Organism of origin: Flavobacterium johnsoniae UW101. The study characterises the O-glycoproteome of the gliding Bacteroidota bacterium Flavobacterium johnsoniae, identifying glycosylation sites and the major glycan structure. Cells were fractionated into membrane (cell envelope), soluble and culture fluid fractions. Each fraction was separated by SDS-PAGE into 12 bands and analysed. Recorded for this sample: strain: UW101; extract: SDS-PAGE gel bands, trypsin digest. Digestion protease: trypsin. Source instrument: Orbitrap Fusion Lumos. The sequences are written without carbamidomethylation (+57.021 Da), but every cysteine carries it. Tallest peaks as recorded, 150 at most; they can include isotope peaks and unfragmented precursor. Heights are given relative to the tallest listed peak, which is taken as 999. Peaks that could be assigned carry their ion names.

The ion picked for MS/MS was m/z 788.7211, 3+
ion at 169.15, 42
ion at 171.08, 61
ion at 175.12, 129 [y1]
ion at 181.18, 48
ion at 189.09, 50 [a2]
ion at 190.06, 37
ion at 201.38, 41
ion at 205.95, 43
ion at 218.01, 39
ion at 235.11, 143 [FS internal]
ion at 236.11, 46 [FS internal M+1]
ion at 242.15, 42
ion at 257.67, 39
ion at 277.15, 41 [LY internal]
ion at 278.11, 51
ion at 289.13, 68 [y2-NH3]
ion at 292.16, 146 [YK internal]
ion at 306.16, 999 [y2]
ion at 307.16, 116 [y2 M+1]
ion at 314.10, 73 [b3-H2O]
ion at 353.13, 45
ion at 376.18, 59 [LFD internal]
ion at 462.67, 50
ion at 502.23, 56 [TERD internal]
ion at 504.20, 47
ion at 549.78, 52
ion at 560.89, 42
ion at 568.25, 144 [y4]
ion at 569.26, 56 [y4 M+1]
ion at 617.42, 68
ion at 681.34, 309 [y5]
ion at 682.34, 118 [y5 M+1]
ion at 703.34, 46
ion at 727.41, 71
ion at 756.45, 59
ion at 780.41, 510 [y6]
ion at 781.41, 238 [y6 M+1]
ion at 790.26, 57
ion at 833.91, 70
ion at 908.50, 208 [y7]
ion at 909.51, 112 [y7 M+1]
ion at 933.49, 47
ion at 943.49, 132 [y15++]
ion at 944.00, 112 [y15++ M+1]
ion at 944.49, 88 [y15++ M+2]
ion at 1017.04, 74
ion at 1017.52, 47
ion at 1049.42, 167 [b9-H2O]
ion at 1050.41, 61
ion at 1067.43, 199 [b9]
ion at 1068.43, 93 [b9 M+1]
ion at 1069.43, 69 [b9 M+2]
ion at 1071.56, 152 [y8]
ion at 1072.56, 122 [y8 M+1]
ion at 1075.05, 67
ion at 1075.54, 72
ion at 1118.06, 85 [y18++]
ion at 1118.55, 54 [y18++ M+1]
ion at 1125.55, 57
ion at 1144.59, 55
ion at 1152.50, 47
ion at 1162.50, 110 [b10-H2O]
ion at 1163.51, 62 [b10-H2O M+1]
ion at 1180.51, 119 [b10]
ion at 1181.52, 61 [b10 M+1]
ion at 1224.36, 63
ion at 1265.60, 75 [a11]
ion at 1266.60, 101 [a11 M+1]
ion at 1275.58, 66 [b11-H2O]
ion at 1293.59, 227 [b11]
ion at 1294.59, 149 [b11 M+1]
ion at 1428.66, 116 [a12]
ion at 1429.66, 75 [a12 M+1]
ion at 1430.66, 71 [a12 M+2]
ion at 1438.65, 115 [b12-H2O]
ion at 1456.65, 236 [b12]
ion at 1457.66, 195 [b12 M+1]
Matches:
1. ESDFSTERDILYKVLFDMR | high
Mods: none | Elemental formula: C105H162N26O34S | Precursor mass error: -2.2 ppm | Matched intensity: 80% | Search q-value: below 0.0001 | Source protein: Transcriptional regulator (Fjoh_1848, A5FIU0) | Organism: Flavobacterium johnsoniae | Precursor neutral mass: 2363.141 Da | Residues whose order the peaks leave open: S2-F4, S5-D9, F16-D17